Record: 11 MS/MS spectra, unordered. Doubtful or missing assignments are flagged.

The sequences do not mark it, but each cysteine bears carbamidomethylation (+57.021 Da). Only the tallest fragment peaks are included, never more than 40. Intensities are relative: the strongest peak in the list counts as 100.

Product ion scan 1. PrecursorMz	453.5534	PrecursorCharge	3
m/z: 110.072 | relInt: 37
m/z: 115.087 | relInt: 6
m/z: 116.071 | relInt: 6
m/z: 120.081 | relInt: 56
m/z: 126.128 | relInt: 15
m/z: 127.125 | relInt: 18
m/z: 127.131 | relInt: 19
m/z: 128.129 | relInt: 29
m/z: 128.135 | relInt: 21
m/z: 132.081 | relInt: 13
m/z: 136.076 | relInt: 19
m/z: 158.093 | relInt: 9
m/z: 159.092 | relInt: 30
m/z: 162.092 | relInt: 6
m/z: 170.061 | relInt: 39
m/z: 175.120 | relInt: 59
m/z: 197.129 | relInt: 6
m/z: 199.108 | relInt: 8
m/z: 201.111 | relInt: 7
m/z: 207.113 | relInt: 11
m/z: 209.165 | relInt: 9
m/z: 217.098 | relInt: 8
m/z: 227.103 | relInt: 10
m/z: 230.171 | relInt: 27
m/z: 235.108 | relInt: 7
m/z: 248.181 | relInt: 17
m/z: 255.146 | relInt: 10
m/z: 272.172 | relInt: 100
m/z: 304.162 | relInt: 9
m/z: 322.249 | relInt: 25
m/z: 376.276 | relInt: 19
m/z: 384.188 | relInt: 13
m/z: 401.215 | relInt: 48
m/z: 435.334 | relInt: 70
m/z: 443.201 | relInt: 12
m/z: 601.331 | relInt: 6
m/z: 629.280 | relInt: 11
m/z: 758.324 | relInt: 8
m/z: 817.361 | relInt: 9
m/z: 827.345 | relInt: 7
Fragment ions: y1 = 175.12, y2 = 304.16, y3 = 401.22, y3^2+ = 201.11, y5 = 601.33, b5 = 629.28, b6 = 758.32, y1-NH3 = 158.09, y3-NH3 = 384.19, y8-NH3^2+ = 443.20, b7-H2O = 827.35, imm. W = 159.09
Match: WNRGN(deam)ESLPER
Confidence: 0.70
Competing matches: WN(deam)RGNESLPER, probability 0.25
The fragments leave the site open.
Source protein: Cell adhesion molecule 4 (Cadm4, Q8R464)

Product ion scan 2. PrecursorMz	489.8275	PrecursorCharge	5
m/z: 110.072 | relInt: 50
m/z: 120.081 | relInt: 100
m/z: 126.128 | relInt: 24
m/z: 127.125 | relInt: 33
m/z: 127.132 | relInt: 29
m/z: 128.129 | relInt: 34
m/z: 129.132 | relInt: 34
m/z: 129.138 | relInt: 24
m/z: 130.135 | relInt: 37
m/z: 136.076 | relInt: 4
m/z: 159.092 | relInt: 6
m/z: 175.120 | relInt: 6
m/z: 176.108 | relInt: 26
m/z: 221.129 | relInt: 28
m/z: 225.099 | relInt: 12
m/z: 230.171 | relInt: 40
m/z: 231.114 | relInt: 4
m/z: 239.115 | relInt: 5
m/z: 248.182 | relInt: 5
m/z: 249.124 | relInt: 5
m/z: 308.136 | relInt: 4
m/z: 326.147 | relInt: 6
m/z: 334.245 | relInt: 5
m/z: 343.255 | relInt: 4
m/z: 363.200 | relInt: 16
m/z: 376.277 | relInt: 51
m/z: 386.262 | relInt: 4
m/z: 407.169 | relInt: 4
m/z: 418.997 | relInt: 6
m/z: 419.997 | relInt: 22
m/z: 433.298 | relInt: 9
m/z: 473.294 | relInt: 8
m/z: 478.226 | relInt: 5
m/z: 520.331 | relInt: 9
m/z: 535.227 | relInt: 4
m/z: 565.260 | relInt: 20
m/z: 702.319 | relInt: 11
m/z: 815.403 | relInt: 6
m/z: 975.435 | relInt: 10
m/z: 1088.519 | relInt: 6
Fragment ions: -
Match: none found

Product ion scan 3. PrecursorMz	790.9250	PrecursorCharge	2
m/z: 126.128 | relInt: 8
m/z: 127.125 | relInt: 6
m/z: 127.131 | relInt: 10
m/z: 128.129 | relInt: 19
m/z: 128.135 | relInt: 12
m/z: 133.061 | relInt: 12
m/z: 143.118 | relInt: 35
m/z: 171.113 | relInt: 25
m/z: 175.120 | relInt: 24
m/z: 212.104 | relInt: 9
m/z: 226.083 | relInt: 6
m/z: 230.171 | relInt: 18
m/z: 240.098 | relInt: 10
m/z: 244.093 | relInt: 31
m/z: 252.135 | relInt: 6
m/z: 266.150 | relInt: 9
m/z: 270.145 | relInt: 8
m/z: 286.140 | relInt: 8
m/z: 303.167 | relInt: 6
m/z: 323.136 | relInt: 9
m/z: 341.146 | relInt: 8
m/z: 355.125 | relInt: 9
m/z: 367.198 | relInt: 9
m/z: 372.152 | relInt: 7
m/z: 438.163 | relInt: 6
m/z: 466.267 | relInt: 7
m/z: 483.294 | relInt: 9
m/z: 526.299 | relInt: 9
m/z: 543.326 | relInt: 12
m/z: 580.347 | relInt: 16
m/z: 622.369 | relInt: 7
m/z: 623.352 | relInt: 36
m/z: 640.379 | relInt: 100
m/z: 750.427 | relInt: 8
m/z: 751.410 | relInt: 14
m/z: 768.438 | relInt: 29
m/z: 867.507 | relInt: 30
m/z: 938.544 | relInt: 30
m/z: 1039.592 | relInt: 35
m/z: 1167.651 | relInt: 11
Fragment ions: y1 = 175.12, y5 = 543.33, y6 = 640.38, y7 = 768.44, y8 = 867.51, y9 = 938.54, y10 = 1039.59, y11 = 1167.65, b2 = 171.11, b3 = 286.14, y5-NH3 = 526.30, y6-H2O = 622.37, y6-NH3 = 623.35, y7-H2O = 750.43, y7-NH3 = 751.41, a2 = 143.12, int. N(deam)Q = 244.09, int. PAT-H2O = 252.14, int. PPA = 266.15, int. PAT = 270.15, int. PPAT = 367.20, int. N(deam)QQ = 372.15, int. PPATV = 466.27
Match: AVN(deam)QQTAVQPPATVR
Confidence: 0.95
Competing matches: none
PTMs: deamidation on N3 | Explained intensity: 74% | Source protein: Aminopeptidase N (Anpep, P97449)

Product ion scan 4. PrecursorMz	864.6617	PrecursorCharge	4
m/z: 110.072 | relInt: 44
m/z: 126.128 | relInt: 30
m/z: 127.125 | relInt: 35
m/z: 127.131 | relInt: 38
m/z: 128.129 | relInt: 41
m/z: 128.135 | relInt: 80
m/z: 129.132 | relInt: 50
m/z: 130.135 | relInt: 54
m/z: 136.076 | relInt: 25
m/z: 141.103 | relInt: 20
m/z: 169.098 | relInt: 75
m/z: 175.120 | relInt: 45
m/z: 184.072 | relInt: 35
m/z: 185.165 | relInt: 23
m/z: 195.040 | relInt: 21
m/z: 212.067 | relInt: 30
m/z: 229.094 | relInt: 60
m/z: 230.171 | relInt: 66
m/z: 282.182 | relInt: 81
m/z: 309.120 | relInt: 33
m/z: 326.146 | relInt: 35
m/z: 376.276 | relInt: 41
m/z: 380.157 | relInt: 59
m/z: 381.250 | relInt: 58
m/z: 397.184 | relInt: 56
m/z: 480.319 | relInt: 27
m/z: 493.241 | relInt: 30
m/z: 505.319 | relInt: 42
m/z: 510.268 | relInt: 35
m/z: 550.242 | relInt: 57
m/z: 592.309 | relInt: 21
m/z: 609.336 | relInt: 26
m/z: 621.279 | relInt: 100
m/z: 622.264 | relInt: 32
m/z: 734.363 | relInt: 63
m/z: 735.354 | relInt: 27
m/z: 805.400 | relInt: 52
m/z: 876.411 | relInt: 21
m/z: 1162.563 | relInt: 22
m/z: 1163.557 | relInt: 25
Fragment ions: -
Match: none found

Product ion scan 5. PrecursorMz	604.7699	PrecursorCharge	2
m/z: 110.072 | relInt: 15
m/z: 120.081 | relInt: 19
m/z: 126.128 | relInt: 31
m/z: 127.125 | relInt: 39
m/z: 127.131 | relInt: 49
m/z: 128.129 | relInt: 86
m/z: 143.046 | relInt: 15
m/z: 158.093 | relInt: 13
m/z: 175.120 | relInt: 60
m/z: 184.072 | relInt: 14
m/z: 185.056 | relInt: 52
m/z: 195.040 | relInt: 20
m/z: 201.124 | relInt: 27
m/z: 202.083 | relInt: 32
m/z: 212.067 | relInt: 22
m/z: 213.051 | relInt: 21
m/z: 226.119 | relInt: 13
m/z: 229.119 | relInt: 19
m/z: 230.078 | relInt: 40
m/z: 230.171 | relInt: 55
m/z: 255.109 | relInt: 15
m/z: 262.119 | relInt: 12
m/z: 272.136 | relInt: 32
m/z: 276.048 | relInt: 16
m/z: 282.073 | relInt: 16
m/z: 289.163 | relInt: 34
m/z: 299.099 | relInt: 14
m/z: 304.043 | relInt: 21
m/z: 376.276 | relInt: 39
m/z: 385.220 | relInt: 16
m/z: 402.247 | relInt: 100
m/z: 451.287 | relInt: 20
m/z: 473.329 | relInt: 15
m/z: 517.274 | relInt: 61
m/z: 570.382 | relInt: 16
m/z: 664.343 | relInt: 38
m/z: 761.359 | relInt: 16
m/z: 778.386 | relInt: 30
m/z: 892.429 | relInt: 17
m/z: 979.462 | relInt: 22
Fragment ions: y1 = 175.12, y2 = 289.16, y3 = 402.25, y4 = 517.27, y5 = 664.34, y6 = 778.39, y7 = 892.43, y8 = 979.46, b2 = 230.08, y1-NH3 = 158.09, y2-NH3 = 272.14, y3-NH3 = 385.22, y6-NH3 = 761.36, b2-H2O = 212.07, b2-NH3 = 213.05, b3-H2O = 299.10, a2 = 202.08, int. DL-CO = 201.12, int. DL = 229.12, int. NF = 262.12, imm. F = 120.08
Match: N(deam)NSNNFDLNR
Confidence: 0.80
Competing matches: NN(deam)SNNFDLNR, probability 0.15
The fragments leave the site open.
Source protein: Carboxypeptidase D (Cpd, O89001)

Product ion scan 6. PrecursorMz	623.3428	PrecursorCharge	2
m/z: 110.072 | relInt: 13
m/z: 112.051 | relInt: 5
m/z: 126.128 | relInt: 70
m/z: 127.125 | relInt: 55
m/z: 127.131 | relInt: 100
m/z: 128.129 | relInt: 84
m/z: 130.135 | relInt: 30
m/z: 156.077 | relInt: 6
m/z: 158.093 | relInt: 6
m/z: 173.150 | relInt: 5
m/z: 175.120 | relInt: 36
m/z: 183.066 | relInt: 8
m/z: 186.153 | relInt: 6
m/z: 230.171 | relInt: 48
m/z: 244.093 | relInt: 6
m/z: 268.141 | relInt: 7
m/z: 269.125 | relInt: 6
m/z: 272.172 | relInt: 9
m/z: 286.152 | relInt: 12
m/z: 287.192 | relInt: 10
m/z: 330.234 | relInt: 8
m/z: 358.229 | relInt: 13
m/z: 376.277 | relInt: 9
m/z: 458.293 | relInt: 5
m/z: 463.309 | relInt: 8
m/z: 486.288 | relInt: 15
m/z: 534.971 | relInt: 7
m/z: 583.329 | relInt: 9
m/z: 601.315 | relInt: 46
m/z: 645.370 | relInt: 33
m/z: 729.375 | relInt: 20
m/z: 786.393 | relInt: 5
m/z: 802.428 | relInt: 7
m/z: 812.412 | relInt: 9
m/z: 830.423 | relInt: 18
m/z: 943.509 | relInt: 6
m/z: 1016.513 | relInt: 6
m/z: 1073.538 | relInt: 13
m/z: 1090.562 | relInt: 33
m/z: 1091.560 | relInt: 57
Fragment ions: -
Match: no reliable match

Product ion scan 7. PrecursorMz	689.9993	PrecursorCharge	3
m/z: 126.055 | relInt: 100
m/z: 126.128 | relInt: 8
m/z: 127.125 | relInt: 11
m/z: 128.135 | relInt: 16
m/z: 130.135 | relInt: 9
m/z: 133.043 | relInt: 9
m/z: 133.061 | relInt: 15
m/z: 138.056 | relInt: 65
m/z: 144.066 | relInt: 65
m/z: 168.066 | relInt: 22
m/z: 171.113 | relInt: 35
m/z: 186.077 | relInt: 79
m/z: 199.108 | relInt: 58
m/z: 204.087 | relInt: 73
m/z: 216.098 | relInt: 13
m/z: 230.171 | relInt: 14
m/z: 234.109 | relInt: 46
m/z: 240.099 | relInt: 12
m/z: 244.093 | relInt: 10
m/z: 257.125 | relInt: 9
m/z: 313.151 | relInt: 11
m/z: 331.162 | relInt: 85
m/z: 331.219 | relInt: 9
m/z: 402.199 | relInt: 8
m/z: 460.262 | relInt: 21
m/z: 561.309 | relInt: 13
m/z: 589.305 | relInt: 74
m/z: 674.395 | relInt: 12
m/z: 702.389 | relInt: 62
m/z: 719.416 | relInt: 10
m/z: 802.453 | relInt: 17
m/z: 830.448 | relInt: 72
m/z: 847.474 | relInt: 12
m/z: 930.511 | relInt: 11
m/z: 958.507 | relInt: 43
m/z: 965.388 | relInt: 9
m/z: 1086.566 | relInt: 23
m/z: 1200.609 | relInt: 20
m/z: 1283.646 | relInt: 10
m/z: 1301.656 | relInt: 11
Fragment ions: -
Match: not identified

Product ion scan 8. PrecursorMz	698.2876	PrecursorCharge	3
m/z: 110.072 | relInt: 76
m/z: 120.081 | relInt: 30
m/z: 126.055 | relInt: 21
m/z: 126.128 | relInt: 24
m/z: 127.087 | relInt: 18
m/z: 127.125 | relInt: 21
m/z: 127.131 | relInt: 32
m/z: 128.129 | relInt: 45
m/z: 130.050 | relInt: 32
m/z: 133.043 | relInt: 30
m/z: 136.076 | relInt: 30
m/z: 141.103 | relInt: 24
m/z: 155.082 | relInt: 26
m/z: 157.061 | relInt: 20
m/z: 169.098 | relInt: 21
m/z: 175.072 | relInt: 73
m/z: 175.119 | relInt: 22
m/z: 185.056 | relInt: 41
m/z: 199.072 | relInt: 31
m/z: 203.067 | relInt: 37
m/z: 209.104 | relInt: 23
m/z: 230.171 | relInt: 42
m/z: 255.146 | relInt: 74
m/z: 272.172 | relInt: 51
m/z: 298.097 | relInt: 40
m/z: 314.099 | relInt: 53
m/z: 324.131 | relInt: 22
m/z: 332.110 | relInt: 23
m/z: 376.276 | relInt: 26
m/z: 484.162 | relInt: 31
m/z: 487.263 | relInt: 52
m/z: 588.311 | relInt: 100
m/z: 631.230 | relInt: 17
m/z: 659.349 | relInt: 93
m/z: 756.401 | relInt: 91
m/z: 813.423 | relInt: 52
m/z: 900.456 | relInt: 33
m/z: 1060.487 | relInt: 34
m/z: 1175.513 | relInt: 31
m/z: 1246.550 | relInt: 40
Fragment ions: y1 = 175.12, y2 = 272.17, y4 = 487.26, y5 = 588.31, y6 = 659.35, y7 = 756.40, y8 = 813.42, y9 = 900.46, y10 = 1060.49, y11 = 1175.51, y12 = 1246.55, b2 = 203.07, b3 = 332.11, y2-NH3 = 255.15, b2-H2O = 185.06, b3-H2O = 314.10, a2 = 175.07, int. GP-CO = 127.09, int. PA-CO = 141.10, int. GP = 155.08, int. PA = 169.10, int. HA = 209.10, int. CH = 298.10, int. HAN(deam) = 324.13, int. CHAN(deam) = 484.16, imm. H = 110.07, imm. F = 120.08, imm. C(cam) = 133.04
Match: DSEAFCHAN(deam)CSGPATSQPR
Confidence: 0.99
Competing matches: none
PTMs: deamidation on N9 | Explained intensity: 78% | Source protein: Endoplasmic reticulum protein SC65 (P3h4, Q8K2B0)

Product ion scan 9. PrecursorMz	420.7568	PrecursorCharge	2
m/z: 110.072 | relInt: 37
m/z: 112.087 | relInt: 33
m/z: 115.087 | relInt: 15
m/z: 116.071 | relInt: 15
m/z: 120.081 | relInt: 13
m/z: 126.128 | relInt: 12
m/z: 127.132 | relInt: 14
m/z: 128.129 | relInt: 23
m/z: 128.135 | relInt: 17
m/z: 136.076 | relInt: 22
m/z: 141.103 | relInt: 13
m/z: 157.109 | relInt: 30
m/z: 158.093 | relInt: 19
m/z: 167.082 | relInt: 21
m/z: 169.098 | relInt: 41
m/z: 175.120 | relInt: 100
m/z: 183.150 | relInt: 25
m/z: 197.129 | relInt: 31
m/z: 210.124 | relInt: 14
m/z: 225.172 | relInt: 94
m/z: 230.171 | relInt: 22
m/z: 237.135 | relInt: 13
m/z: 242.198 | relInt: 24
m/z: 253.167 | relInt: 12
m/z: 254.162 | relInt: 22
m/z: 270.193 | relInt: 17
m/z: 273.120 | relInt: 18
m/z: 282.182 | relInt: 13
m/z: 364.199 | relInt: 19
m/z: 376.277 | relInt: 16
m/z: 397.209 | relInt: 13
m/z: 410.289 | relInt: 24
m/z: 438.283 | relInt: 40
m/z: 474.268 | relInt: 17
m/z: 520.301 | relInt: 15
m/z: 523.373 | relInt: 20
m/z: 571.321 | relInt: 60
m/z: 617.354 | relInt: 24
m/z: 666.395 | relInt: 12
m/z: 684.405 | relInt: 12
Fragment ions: y1 = 175.12, y4 = 474.27, y5 = 571.32, y6 = 684.41, b2 = 270.19, b4 = 438.28, b6 = 666.40, y1-H2O = 157.11, y1-NH3 = 158.09, y2-NH3 = 273.12, b2-NH3 = 253.17, a2 = 242.20, a4 = 410.29, int. IPA = 282.18, int. PAIN(deam) = 397.21, imm. R-NH3 = 112.09
Match: RIPAIN(deam)R
Confidence: 0.99
Competing matches: none
PTMs: deamidation on N6 | Explained intensity: 44% | Source protein: Laminin subunit gamma-1 (Lamc1, P02468)

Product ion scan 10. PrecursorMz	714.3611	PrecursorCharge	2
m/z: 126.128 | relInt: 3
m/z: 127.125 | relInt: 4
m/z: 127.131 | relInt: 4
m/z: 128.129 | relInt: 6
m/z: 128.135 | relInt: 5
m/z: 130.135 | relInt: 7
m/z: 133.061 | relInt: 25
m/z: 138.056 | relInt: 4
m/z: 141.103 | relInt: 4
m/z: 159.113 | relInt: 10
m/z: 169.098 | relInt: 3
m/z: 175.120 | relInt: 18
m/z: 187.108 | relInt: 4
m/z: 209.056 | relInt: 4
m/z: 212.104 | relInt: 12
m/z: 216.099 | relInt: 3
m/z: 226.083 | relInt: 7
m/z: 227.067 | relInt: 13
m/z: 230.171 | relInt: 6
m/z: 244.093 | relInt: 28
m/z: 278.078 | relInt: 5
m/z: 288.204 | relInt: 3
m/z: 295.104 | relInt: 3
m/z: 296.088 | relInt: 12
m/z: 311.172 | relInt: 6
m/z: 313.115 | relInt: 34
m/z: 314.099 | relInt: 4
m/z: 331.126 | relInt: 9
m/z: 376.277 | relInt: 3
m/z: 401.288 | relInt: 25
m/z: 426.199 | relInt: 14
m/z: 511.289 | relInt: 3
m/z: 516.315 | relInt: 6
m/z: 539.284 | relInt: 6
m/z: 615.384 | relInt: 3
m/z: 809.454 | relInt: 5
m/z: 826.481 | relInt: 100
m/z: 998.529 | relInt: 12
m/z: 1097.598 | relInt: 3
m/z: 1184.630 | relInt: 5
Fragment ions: y1 = 175.12, y2 = 288.20, y3 = 401.29, y4 = 516.32, y5 = 615.38, y7 = 826.48, y9 = 998.53, y10 = 1097.60, y11 = 1184.63, b2 = 244.09, b3 = 331.13, y7-NH3 = 809.45, b2-H2O = 226.08, b2-NH3 = 227.07, b3-H2O = 313.12, b3-NH3 = 314.10, a2 = 216.10, int. SV-CO = 159.11, int. SV-H2O = 169.10, int. SV = 187.11, int. PN = 212.10, int. PNV = 311.17, int. DPNV = 426.20, int. PNVDL = 539.28
Match: N(deam)QSVGDPNVDLIR
Confidence: 0.70
Competing matches: NQ(deam)SVGDPNVDLIR, probability 0.30
The fragments leave the site open.
Source protein: Lysosome membrane protein 2 (Scarb2, O35114)

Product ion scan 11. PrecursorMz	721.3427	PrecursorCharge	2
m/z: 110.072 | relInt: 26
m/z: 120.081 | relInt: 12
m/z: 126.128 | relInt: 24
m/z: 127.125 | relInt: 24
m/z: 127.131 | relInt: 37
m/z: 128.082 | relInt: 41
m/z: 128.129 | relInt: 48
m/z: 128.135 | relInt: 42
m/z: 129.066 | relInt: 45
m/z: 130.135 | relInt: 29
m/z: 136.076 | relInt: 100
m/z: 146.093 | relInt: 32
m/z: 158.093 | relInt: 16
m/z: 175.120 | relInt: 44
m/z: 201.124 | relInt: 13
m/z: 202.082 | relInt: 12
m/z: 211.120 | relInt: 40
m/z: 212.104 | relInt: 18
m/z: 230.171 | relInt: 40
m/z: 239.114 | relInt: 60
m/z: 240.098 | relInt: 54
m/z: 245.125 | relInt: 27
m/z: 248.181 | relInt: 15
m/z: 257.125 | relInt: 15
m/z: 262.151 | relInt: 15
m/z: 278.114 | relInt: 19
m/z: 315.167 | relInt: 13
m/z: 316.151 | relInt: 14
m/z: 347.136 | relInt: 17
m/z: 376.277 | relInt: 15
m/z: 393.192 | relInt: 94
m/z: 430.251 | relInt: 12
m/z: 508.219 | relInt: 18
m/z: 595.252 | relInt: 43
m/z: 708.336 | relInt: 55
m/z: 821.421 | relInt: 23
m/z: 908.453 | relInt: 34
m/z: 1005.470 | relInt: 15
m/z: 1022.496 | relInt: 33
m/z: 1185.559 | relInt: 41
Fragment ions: y1 = 175.12, y2 = 262.15, y3 = 393.19, y4 = 508.22, y5 = 595.25, y6 = 708.34, y7 = 821.42, y8 = 908.45, y9 = 1022.50, y10 = 1185.56, b2 = 257.13, y1-NH3 = 158.09, y2-NH3 = 245.13, y9-NH3 = 1005.47, b2-H2O = 239.11, b2-NH3 = 240.10, int. SL = 201.12, int. NS = 202.08, int. YN = 278.11, int. NSL = 315.17, int. LSN(deam) = 316.15, imm. Y = 136.08
Match: QQYNSLLSN(deam)MSR
Confidence: 0.99
Competing matches: none
PTMs: deamidation on N9 | Explained intensity: 60% | Source protein: Angiotensin-converting enzyme (Ace, P09470)

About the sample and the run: Sample species: Mus musculus. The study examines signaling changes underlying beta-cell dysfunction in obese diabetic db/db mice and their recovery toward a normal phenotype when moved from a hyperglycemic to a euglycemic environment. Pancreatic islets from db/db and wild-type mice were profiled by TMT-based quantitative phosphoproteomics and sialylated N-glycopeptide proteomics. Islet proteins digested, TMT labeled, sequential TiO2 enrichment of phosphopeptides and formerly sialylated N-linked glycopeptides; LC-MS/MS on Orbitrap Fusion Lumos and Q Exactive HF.